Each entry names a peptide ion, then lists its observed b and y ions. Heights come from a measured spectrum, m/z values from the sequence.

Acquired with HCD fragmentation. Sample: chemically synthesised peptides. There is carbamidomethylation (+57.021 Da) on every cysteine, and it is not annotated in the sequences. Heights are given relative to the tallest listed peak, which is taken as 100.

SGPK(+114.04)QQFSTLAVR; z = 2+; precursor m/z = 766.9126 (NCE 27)
175.119 9 y1+
242.114 1 b3+
274.187 5 y2+
345.224 10 y3+
458.309 4 y4+
484.251 17 b4+
559.356 6 y5+
612.310 11 b5+
646.388 18 y6+
694.886 100 y11++
723.397 11 y12++
740.369 6 b6+
793.457 24 y7+
887.437 5 b7+
921.515 33 y8+
974.469 2 b8+
1049.574 39 y9+
1075.517 1 b9+
1188.601 4 b10+
1259.638 2 b11+
1291.712 5 y10+
1358.706 3 b12+

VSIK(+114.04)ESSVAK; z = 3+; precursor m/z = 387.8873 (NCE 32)
147.113 61 y1+
159.113 53 y3++
187.108 40 b2+
218.150 89 y2+
317.218 25 y3+
404.250 34 y4+
431.735 17 y7++
488.277 13 y8++
491.282 83 y5+
620.325 100 y6+
758.404 4 b6+
862.463 66 y7+

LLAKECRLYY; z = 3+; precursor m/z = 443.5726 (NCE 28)
182.081 13 y1+
227.175 8 b2+
345.145 5 y2+
436.245 4 b7++
492.787 2 b8++
516.253 29 y7++
551.771 100 y8++
574.318 3 b9++
608.313 79 y9++
614.330 2 y4+
774.360 10 y5+
871.482 2 b7+
903.403 30 y6+
1031.498 5 y7+
1102.535 1 y8+